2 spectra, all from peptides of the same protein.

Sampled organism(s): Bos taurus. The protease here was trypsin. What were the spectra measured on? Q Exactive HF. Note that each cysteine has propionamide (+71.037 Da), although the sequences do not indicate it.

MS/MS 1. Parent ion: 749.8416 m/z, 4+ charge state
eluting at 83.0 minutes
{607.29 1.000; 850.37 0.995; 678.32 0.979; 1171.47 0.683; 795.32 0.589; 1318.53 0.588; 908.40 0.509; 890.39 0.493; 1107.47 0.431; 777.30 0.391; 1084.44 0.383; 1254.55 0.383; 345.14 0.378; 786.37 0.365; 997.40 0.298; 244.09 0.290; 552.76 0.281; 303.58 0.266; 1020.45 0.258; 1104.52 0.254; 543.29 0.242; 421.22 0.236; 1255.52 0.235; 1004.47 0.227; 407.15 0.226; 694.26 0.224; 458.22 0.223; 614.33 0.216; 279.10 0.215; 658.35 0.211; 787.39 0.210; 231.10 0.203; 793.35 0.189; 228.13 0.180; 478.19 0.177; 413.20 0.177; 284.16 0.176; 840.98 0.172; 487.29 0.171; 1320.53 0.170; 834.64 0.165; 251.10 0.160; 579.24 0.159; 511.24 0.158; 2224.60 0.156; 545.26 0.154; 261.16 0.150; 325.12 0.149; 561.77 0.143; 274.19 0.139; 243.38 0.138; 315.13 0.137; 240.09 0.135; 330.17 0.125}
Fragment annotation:
274.19 → y2
421.22 → y3
607.29 → y5
678.32 → y6
793.35 → y7
850.37 → y8
997.40 → y9
1084.44 → y10
1171.47 → y11
1318.53 → y12
279.10 → b2
407.15 → b3
478.19 → b4
579.24 → b5
694.26 → b6
795.32 → b7
908.40 → b8
543.29 → y5-CH4SO
614.33 → y6-CH4SO
786.37 → y8-CH4SO
1107.47 → y11-CH4SO
1254.55 → y12-CH4SO
777.30 → b7-H2O
890.39 → b8-H2O
1104.52 → b10-H2O
251.10 → a2
228.13 → internal-NI
231.10 → internal-TE
244.09 → internal-DQ
261.16 → internal-IF
315.13 → internal-DQA
345.14 → internal-TEN
458.22 → internal-TENI
Peptide candidates:
#1 YDQATDTILTVTENIFSSM(+15.99)GDAGEM(+15.99)VR, 0.99

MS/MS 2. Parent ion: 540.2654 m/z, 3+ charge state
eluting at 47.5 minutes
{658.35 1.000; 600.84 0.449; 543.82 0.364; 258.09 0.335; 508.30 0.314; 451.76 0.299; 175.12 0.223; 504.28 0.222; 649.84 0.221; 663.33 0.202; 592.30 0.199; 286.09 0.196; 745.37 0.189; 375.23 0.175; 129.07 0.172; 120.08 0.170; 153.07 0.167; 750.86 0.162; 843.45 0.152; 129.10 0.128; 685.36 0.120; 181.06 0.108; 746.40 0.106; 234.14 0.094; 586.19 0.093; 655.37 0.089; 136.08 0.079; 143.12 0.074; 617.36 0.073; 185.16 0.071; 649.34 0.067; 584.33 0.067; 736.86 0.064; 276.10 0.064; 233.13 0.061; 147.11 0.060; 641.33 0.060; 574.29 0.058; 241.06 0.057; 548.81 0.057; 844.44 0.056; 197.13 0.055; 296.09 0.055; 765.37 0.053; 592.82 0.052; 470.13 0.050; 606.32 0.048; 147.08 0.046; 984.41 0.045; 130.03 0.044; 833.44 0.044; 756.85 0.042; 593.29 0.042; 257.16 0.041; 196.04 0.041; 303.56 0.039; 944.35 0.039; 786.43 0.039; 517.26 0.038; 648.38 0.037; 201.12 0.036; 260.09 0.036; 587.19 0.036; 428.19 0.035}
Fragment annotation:
175.12 → y1
375.23 → y3
504.28 → y4
617.36 → y5
746.40 → y6
451.76 → y7 2+
508.30 → y8 2+
543.82 → y9 2+
600.84 → y10 2+
658.35 → y11 2+
745.37 → y12 2+
257.16 → y2-NH3
649.34 → y11-H2O 2+
649.84 → y11-NH3 2+
736.86 → y12-NH3 2+
286.09 → b2-H2O
586.19 → b5-H2O
428.19 → b7-H2O 2+
984.41 → b8-H2O
276.10 → a2
201.12 → internal-TV
Peptide candidates:
#1 ECDNALRELETVR, 0.99

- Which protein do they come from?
  Talin 1 (TLN1, A0AAA9RW41).